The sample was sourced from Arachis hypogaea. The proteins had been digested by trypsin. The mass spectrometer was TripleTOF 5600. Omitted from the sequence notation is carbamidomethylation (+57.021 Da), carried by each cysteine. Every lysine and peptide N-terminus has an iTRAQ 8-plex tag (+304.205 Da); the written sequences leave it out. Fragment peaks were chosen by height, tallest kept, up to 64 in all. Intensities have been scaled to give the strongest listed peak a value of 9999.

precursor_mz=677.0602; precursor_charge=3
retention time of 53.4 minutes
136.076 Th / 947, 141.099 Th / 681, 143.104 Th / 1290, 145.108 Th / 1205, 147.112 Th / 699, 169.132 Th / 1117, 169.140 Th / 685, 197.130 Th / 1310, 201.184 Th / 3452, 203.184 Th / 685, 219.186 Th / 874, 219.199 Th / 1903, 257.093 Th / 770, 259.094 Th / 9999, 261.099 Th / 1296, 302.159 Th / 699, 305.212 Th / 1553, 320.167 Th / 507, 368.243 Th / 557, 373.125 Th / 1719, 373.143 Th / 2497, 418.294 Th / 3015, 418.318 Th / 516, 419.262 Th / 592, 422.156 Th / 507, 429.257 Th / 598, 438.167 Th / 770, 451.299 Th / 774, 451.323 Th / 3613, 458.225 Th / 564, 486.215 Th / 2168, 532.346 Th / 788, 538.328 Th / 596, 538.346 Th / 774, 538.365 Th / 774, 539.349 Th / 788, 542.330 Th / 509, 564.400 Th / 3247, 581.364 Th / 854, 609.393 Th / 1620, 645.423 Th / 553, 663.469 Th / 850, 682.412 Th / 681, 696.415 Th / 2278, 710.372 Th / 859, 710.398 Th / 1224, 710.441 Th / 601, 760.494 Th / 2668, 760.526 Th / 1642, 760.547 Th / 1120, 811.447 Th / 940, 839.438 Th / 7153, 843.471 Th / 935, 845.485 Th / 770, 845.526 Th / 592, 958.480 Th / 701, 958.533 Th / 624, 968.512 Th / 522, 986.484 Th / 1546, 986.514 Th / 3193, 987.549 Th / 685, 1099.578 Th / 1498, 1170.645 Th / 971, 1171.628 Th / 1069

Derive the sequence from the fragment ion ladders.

The precursor sits at m/z 677.0602 with charge 3+, so the neutral mass is 2028.159 Da.

Here is the y series, read from the C-terminus and starting from water plus a proton (19.018):
y1 451.323: +432.305 = K(+304.21)
y2 564.400: +113.077 = L/I
y3 663.469: +99.069 = V
y4 760.526: +97.057 = P
Remaining mass between the last y ion and MH+: 1268.64 = an open gap

Starting from a proton (1.007), the b series reads from the N-terminus:
b1 418.294: +417.287 = L/I with the terminal +304.21
b2 581.364: +163.070 = Y
b3 710.398: +129.034 = E
b4 839.438: +129.040 = E
b5 986.514: +147.076 = F
b7 1170.645: +184.131 = a mass that would fit A + L/I

Across the two ladders, b 1170.645 to the complement of y 760.526: 99.00 = V

That gives LYEEF<184.131>VPVLK; these steps do not settle the rest. Mass does not tell L from I, so L stands for either.

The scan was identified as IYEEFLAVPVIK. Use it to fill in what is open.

184.131 Da is LA, whose residues add up to 184.121.
The peptide's calculated mass is 2028.212 Da.

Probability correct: 0.99
Matched peaks: 136.076 -> immonium Y | 305.212 -> tag ion | 418.294 -> b1+ | 422.156 -> YEE internal | 451.323 -> y1+ | 564.400 -> y2+ | 581.364 -> b2+ | 663.469 -> y3+ | 682.412 -> a3+ | 710.398 -> b3+ | 760.526 -> y4+ | 811.447 -> a4+ | 839.438 -> b4+ | 968.512 -> b5-H2O+ | 986.514 -> b5+ | 1099.578 -> b6+ | 1170.645 -> b7+